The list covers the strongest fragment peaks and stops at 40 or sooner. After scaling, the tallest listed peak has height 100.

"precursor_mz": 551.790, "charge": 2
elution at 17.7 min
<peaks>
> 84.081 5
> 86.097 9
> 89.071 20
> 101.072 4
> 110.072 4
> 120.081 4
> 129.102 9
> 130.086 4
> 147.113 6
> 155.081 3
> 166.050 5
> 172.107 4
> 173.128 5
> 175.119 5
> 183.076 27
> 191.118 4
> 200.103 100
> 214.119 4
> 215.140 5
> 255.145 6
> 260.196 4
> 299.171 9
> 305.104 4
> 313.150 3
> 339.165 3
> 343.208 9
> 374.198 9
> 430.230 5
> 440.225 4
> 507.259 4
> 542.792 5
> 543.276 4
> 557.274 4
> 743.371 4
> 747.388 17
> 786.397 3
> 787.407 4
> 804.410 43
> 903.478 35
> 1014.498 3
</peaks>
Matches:
1) AQVGPSSSELK: 99%
Monoisotopic mass: 1101.5666 Da
Matched intensity: 73%
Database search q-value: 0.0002
Source protein: Protein disulfide-isomerase (PSYICH_LOCUS4166, A0A9P0CMB4)
Species: Psylliodes chrysocephalus
Residues the ladder does not order: A1-Q2, P5-E9
Ions assigned:
<peaks>
> 84.081 5 <immonium K-NH3>
> 86.097 9 <immonium L/I>
> 89.071 20 <n/a>
> 101.072 4 <immonium Q>
> 110.072 4 <n/a>
> 120.081 4 <n/a>
> 129.102 9 <y1-H2O+>
> 130.086 4 <y1-NH3+>
> 147.113 6 <y1+>
> 155.081 3 <internal-GP>
> 166.050 5 <n/a>
> 172.107 4 <a2+>
> 173.128 5 <n/a>
> 175.119 5 <n/a>
> 183.076 27 <b2-NH3+>
> 191.118 4 <n/a>
> 200.103 100 <b2+>
> 214.119 4 <n/a>
> 215.140 5 <n/a>
> 255.145 6 <n/a>
> 260.196 4 <y2+>
> 299.171 9 <b3+>
> 305.104 4 <n/a>
> 313.150 3 <n/a>
> 339.165 3 <b4-NH3+>
> 343.208 9 <n/a>
> 374.198 9 <y7++>
> 430.230 5 <n/a>
> 440.225 4 <n/a>
> 507.259 4 <n/a>
> 542.792 5 <n/a>
> 543.276 4 <precursor-NH3++>
> 557.274 4 <n/a>
> 743.371 4 <n/a>
> 747.388 17 <y7+>
> 786.397 3 <y8-H2O+>
> 787.407 4 <n/a>
> 804.410 43 <y8+>
> 903.478 35 <y9+>
> 1014.498 3 <n/a>
</peaks>

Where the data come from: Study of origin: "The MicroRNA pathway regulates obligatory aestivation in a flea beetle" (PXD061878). Sample: Psylliodes chrysocephalus. Sample conditions: material: whole body, adult females (pool of 4). Proteins were digested with trypsin. These are HCD spectra acquired on Q Exactive.